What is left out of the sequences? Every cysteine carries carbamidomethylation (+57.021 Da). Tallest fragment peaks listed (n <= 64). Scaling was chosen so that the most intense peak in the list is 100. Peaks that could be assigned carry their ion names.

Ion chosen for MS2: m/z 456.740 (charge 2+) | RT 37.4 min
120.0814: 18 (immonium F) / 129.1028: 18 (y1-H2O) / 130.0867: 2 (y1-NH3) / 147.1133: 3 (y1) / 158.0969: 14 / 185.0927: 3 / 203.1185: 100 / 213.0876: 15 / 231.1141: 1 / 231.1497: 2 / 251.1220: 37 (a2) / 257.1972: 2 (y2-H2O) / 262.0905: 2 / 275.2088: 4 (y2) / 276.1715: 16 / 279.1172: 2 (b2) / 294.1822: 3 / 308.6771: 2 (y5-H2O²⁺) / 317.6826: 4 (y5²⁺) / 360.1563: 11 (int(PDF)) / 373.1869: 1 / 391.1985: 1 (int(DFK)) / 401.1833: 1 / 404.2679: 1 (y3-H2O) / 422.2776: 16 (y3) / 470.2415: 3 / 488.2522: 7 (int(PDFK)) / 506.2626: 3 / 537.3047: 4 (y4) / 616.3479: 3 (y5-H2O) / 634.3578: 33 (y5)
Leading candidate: FMPDFKK
P(correct): 0.90
Runners-up: n/a
Modifications: none; Chemical formula: C44H65N9O10S; Calculated mass: 911.4575 Da; Bond coverage: 5 of 6; Species: Homo sapiens; Observed mass: 911.465 Da; Order not fixed by the main ion series: F1-M2

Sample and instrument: The material is from Homo sapiens. Which fragmentation method? HCD.